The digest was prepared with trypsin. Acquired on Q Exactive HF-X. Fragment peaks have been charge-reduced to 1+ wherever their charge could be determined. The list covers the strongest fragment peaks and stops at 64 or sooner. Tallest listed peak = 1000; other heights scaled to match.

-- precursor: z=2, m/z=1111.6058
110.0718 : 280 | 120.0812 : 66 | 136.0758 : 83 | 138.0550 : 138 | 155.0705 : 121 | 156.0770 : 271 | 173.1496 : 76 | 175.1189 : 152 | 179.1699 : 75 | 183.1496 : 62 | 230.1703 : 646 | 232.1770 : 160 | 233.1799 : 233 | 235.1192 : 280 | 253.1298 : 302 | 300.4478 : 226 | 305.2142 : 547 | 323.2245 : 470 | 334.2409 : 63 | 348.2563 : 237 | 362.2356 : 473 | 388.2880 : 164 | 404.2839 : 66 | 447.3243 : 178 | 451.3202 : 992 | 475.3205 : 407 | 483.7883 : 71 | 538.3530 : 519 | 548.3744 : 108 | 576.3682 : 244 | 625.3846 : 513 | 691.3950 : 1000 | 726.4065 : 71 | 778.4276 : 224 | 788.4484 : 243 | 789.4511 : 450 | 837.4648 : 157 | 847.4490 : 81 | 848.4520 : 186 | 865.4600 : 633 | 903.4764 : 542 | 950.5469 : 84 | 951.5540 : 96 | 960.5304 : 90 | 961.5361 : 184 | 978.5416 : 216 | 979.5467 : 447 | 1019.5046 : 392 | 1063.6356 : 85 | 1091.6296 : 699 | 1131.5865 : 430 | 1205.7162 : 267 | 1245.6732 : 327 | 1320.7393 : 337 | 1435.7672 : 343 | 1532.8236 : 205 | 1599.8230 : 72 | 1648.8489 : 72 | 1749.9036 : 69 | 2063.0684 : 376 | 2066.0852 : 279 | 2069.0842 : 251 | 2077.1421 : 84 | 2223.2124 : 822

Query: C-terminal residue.
It is lysine (K).

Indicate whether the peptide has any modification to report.
Yes, it has a TMTpro tag on the N-terminus and a TMTpro tag on K15.

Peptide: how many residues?
Its length is 15 residues.

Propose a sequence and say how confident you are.
(+304.21)-GLTDSSLLLDDYSSK(+304.21)
Match probability: 99%

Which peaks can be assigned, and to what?
136.08 → imm. Y
305.21 → intact tag
334.24 → a1
362.24 → b1
447.32 → a2
451.32 → y1
475.32 → b2
538.35 → y2
548.37 → a3
576.37 → b3
625.38 → y3
691.40 → b4
778.43 → b5
788.45 → y4
837.46 → a6
847.45 → b6-H2O
865.46 → b6
903.48 → y5
950.55 → a7
951.55 → a7 iso1
960.53 → b7-H2O
978.54 → b7
1063.64 → a8
1091.63 → b8
1131.59 → y7